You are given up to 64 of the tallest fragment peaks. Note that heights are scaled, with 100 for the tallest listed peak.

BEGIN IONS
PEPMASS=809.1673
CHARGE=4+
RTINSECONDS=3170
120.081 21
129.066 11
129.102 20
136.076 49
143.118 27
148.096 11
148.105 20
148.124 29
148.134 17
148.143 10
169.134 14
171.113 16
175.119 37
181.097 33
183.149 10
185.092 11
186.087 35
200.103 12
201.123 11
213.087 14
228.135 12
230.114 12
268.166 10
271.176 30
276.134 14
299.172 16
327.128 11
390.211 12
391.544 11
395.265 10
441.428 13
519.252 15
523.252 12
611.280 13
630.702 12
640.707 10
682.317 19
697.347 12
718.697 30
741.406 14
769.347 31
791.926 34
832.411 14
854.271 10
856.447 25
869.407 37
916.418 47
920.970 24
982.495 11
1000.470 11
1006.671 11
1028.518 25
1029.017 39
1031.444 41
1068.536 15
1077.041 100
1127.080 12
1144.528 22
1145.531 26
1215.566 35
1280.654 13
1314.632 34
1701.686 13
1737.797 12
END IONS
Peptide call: AGAPLLAC[Carbamidomethyl]EVVPSQEETLAQTAHWITERR
Chance of being right: 90%
Share of listed intensity explained: 27%
Backbone bonds with an ion: 10 of 28
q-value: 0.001
Protein: NMN amidohydrolase-like protein YfaY (yfaY, P77808)
Protein positions: 288-316
Taxon: Escherichia coli
Precursor neutral mass: 3232.640 Da
Order taken from the database: A1-G2, P4-V10, S13-Q14, L18-R28
Matched peaks: b(2) (129.07), y(1) (175.12), b(3) (200.10), int. APLL (395.27), y(12) 2+ (741.41), y(13) 2+ (791.93), y(14) 2+ (856.45), y(15) 2+ (920.97), b(10) (982.50), y(17) 2+ (1028.52), y(17) 2+ isotope (1029.02), y(18)-NH3 2+ (1068.54), y(18) 2+ (1077.04)

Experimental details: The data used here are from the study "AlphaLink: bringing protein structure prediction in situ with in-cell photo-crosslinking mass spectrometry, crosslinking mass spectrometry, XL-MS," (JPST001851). The specimen is from Escherichia coli. Recorded for this sample: run type: fraction series; strain: K12; material: cells; treatment: photo-leucine labelling and in-cell UV crosslinking; dose: 0.75 mM photo-leucine; time: 22 h growth; medium: M9 minimal medium with 0.2% glucose; extract: membrane fraction, crosslinked peptides enriched by SCX and SEC; fraction: SCX18_SEC6. The protein sample was treated with trypsin for digestion. Instrument = Orbitrap Fusion Lumos.